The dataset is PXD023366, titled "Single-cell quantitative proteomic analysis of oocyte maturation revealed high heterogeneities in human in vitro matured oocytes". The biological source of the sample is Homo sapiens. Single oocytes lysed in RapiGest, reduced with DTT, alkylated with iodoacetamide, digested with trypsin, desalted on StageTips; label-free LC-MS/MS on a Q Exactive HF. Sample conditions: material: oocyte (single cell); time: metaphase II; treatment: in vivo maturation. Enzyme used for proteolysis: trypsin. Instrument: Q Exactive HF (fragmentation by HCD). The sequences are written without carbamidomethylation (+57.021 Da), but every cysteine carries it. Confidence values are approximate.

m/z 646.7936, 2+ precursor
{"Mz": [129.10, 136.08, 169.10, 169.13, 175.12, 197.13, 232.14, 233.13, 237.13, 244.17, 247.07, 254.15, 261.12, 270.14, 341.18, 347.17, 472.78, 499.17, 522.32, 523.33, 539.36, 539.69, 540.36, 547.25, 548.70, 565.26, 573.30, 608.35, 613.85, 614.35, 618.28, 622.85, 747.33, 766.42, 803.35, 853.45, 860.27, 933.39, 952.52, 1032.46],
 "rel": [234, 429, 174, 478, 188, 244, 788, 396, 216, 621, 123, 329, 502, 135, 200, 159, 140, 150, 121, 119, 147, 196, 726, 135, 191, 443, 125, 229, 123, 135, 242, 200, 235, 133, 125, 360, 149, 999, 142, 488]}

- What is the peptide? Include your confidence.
  YPVGEEAAEDGR
How sure: 0.99

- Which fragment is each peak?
  immonium Y 136.08
PV-CO internal 169.13
y1 175.12
PV internal 197.13
y2 232.14
a2 233.13
PVG internal 254.15
b2 261.12
y3 347.17
y5 547.25
y11^2 565.26
y6 618.28
y7 747.33
y9 933.39
y10 1032.46

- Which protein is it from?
  Growth/differentiation factor 9 (GDF9, O60383), residues 300 to 311.